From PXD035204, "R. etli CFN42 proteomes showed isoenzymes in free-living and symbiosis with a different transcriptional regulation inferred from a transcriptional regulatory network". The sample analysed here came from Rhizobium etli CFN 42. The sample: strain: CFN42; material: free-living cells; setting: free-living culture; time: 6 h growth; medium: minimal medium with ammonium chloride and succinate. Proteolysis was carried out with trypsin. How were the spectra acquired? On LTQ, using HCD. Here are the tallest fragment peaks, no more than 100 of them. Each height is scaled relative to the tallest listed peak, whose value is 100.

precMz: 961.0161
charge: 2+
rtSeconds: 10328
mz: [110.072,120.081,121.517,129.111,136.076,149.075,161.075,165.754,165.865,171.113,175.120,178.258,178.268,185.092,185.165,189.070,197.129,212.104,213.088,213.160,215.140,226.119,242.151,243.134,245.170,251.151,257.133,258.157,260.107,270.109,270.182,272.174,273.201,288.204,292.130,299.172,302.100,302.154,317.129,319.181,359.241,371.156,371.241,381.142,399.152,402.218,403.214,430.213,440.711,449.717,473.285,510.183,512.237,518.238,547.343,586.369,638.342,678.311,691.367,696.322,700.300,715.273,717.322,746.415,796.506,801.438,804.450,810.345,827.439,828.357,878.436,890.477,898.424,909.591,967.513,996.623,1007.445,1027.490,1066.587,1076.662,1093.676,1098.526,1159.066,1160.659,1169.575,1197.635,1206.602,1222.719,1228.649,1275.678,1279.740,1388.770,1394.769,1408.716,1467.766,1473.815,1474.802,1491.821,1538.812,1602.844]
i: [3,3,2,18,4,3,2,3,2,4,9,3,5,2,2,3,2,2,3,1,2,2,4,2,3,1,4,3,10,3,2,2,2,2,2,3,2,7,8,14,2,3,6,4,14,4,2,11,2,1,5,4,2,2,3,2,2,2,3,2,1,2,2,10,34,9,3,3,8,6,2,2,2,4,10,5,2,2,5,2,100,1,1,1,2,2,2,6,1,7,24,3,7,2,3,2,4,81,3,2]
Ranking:
#1 IGMQPDGEPSLPLLNALR | 0.99
Mods: none; Formula: C84H141N23O26S; Explained intensity: 67%; Bonds covered: 15 of 17; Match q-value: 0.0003; Neutral mass: 1920.018 Da; Order not fixed by the main ion series: I1-G2, P12-L13
Fragment annotation: 161.08 GM-28 internal; 171.11 b2; 175.12 y1; 185.09 PS internal; 189.07 GM internal; 213.09 PD internal; 226.12 QP internal; 260.11 MQ internal; 270.11 PDG internal; 288.20 y2; 299.17 LNA internal; 302.10 DGE internal; 302.15 b3; 317.13 GMQ internal; 359.24 y3; 371.16 GEPS internal; 399.15 PDGE internal; 402.22 a4; 430.21 b4; 473.29 y4; 547.34 y10^2; 586.37 y5; 746.42 y14^2; 796.51 y7; 801.44 y15-18^2; 810.35 b8-18; 828.36 b8; 909.59 y8; 996.62 y9; 1093.68 y10; 1222.72 y11; 1279.74 y12; 1394.77 y13; 1473.82 y14-18; 1474.80 y14-17; 1491.82 y14; 1602.84 y15-17